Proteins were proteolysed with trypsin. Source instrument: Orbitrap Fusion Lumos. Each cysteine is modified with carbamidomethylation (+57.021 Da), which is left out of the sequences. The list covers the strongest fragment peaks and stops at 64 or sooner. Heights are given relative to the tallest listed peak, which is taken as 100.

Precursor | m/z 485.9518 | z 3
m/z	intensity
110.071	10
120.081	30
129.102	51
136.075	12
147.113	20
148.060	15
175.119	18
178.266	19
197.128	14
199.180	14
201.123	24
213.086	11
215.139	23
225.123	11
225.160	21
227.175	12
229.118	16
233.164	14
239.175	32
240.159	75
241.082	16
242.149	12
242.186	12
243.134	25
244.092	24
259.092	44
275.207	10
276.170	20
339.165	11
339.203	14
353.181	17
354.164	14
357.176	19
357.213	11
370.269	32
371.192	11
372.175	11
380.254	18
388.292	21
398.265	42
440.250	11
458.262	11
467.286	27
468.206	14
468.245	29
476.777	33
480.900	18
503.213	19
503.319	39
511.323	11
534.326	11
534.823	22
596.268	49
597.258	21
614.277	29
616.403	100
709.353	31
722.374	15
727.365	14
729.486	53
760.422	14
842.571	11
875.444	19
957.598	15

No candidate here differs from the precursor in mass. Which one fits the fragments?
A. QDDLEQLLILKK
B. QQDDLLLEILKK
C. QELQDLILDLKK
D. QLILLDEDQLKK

Select C (QELQDLILDLKK). Matched b and y ions per candidate: 4 for A, 3 for B, 11 for C and 6 for D.

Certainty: high
Fragment assignments: y1 (147.113) | y2 (275.207) | y3 (388.292) | y4 (503.319) | y5 (616.403) | y6 (729.486) | y7 (842.571) | y8 (957.598) | b3 (371.192) | b5 (614.277) | b6 (727.365) | y1-H2O (129.102) | y9-H2O++ (534.326) | y9-NH3++ (534.823) | b2-NH3 (241.082) | b3-H2O (353.181) | b3-NH3 (354.164) | b5-H2O (596.268) | b6-H2O (709.353) | int LQD (357.176) | int DLK (357.213)